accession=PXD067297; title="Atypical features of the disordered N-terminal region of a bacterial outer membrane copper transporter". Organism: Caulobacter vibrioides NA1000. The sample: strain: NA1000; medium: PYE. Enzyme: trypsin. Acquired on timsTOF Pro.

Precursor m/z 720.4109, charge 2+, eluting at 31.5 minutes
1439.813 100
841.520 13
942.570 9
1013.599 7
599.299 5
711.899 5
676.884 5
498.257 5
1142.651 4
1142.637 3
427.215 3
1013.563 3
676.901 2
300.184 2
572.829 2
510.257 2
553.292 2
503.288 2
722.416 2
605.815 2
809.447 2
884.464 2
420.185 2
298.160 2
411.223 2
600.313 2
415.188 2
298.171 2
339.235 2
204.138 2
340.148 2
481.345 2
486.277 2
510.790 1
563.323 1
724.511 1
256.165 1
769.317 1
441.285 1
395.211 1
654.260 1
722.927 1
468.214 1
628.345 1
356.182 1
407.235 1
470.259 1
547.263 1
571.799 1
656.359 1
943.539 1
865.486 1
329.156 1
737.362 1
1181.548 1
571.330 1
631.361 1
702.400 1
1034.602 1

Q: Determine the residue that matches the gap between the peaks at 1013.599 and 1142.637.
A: Peak-to-peak difference 129.038; matches glutamate (E), residue mass 129.043.

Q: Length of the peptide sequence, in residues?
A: Length: 14 residues.

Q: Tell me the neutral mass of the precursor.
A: A neutral mass of 1438.807 Da follows from (m/z − 1.00728) × 2.

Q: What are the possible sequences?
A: SPIEATPLKGLEGK
Confidence: near certain

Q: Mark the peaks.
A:
204.138: y2
298.171: b3
411.223: internal PIEA
427.215: b4
470.259: a5
498.257: b5
503.288: y5
599.299: b6
676.884: y13(2+)
711.899: parent-NH3(2+)
809.447: b8
841.520: y8
942.570: y9
1013.599: y10
1142.637: y11
1439.813: parent

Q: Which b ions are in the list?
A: b3, b4, b5, b6 and b8.

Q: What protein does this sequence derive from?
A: tRNA/rRNA methyltransferase (CCNA_01691, A0A0H3C8K3), residues 288 to 301.

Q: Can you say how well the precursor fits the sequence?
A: From the calculated m/z, 720.4088, an error of +2.8 ppm follows.